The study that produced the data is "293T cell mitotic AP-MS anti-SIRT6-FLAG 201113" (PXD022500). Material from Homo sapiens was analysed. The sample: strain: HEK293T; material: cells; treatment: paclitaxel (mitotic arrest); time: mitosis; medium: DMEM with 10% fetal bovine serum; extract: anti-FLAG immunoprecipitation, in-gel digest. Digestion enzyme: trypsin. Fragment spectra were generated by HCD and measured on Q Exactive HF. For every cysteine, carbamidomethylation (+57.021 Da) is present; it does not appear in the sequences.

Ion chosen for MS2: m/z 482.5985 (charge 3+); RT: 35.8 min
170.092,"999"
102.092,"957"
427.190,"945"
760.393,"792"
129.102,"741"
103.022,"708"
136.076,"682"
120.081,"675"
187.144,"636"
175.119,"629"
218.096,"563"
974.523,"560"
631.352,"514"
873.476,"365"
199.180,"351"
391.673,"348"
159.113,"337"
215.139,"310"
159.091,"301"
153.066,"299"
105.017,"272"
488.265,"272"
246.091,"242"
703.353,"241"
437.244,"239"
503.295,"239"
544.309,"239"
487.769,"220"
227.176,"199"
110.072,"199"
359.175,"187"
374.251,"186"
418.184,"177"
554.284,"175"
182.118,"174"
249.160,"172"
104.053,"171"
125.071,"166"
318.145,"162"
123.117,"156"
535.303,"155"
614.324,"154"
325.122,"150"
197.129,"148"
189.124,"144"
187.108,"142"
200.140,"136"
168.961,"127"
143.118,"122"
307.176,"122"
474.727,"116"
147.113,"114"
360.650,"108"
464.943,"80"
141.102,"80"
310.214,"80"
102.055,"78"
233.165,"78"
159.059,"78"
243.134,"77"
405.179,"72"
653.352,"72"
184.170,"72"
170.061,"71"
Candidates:
  NMLLTLEQEAKR	99%
Formula: C61H108N18O20S | Theoretical neutral mass: 1444.7708 Da | Precursor mass error: +2.0 ppm | Share of listed intensity explained: 31% | Bond coverage: 9 of 11 | Protein's organism: Homo sapiens | Stretches of unproven order: N1-M2, A10-K11
Ion assignments: 102.055 is imm. E | 104.053 is imm. M | 175.119 is y1 | 218.096 is a2 | 246.091 is b2 | 307.176 is y5-H2O^2 | 359.175 is b3 | 374.251 is y3 | 437.244 is y7^2 | 487.769 is y8^2 | 503.295 is y4 | 535.303 is y9-H2O^2 | 544.309 is y9^2 | 614.324 is y5-NH3 | 631.352 is y5 | 760.393 is y6 | 873.476 is y7 | 974.523 is y8